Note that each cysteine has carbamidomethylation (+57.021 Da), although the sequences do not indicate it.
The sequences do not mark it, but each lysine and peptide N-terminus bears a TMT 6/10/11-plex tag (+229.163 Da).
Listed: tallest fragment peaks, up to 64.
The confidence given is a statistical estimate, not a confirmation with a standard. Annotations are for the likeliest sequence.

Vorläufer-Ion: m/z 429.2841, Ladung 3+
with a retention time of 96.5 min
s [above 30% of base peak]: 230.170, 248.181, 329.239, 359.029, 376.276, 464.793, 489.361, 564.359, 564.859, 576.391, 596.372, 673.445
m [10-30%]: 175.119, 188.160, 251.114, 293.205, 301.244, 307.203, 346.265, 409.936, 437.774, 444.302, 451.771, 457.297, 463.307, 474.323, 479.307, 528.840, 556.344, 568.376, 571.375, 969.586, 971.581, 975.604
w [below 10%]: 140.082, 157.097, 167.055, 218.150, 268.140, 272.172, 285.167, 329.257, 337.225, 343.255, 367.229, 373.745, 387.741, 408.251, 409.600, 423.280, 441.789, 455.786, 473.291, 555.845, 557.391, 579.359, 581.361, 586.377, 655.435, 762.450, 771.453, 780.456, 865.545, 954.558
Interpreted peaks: cleaved tag at 230.170, a1+ at 301.244, b3++ at 307.203, b1+ at 329.239, y4++ at 337.225, y1+ at 376.276, parent-H2O+++ at 423.280, b6++ at 455.786, b2+ at 457.297, y6++ at 479.307, y2+ at 489.361, y3+ at 576.391, b3-NH3+ at 596.372, y4-H2O+ at 655.435, y4+ at 673.445, b5-NH3+ at 780.456
Ranking:
#1 VQRPSLK	0.99
Theoretical neutral mass: 1284.8284 Da | Mass error: +1.6 ppm | Share of listed intensity explained: 42% | Bonds covered: 6 of 6 | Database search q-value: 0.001 | Residues whose order the peaks leave open: none

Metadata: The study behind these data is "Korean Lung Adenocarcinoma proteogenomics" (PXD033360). The sample originates from Homo sapiens. Recorded for this sample: material: lung tissue; clinical group: never-smoker lung adenocarcinoma without EGFR or ALK alteration; extract: tryptic peptides, high-pH reversed-phase fraction, global proteome; fraction: 17. Digestion: trypsin. For these measurements the instrument was Q Exactive and fragmentation was done by HCD.